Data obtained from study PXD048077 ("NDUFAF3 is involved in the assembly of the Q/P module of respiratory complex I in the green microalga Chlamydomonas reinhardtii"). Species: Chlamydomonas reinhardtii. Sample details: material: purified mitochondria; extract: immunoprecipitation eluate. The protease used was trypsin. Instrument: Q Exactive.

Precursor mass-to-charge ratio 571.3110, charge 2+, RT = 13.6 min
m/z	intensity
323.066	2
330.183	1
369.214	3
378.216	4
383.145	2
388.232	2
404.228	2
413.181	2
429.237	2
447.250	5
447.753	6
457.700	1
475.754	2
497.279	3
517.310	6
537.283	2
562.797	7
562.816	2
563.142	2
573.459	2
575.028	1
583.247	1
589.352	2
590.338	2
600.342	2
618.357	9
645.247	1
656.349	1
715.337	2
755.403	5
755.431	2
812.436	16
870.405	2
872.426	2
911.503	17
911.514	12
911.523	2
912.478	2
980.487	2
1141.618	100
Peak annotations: 404.228: y(3) +QTR, 517.310: y(4) +I, 618.357: y(5) +T, 755.403: y(6) +H, 378.216: y(6)++, 812.436: y(7) +G, 911.503: y(8) +V, 330.183: b(3) +MVV, 600.342: y(5)-H2O, 447.250: y(8)-H2O++, 497.279: y(9)-NH3++, 562.797: prec-NH3++, 1141.618: prec
Potential peptides:
1) MVVGHTIQTR	99%
Modified residues: none
Elemental formula: C48H84N16O14S
Precursor mass error: +0.1 ppm
Share of listed intensity explained: 73%
Bond coverage: 6 of 9
Source protein: Calcineurin-like phosphoesterase domain-containing protein (CHLRE_17g718800v5, A0A2K3CQ45)
Location: 320-329
Taxon: Chlamydomonas reinhardtii
Neutral mass: 1140.607 Da
Order not fixed by the main ion series: M1-V2, Q8-R10